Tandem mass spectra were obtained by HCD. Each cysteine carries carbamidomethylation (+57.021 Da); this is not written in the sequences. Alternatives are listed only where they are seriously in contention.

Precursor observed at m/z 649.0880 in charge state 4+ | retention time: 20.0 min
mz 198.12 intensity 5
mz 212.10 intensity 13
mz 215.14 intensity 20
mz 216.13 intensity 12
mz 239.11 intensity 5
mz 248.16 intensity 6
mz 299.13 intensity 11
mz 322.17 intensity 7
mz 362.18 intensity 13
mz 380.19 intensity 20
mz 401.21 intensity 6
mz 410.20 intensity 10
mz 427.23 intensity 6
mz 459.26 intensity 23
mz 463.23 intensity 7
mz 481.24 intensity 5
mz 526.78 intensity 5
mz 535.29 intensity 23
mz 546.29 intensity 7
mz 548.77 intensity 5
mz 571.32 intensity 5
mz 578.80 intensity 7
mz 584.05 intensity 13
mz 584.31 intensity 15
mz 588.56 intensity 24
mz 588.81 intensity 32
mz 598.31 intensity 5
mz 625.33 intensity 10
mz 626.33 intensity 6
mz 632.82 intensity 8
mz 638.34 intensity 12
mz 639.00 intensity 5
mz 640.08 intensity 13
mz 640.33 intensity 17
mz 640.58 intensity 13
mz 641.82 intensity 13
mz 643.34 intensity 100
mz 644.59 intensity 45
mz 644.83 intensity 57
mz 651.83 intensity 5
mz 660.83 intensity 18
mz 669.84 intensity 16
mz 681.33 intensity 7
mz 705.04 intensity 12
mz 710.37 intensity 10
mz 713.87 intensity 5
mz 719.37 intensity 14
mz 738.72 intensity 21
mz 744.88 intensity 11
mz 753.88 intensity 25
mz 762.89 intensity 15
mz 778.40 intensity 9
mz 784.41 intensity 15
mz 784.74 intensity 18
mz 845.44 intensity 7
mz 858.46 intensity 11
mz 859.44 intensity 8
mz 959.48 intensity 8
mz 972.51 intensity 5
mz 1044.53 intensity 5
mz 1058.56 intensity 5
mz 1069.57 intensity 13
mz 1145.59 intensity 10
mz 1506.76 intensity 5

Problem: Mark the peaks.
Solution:
248.16 → y2
459.26 → y4
546.29 → y5
643.34 → y6
322.17 → y6^2
858.46 → y8
972.51 → y9
1069.57 → y10
535.29 → y10^2
578.80 → y11^2
638.34 → y18^3
705.04 → y20^3
738.72 → y21^3
784.41 → y22^3
588.56 → y22^4
380.19 → b3
481.24 → b4
681.33 → b6
669.84 → b12^2
719.37 → b13^2
762.89 → b14^2
625.33 → y6-H2O
526.78 → y10-NH3^2
362.18 → b3-H2O
463.23 → b4-H2O
660.83 → b12-H2O^2
710.37 → b13-H2O^2
1506.76 → b14-H2O
753.88 → b14-H2O^2
215.14 → a2
644.59 → parent-H2O^4
644.83 → parent-NH3^4
198.12 → internal SK-H2O
212.10 → internal PN
216.13 → internal SK
239.11 → internal HT
299.13 → internal SPN
427.23 → internal PNSK
588.81 → y22^4 iso1

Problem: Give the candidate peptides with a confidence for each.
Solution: EIHTAEIRATSEVSPNSKPSPNTK (confidence 0.99)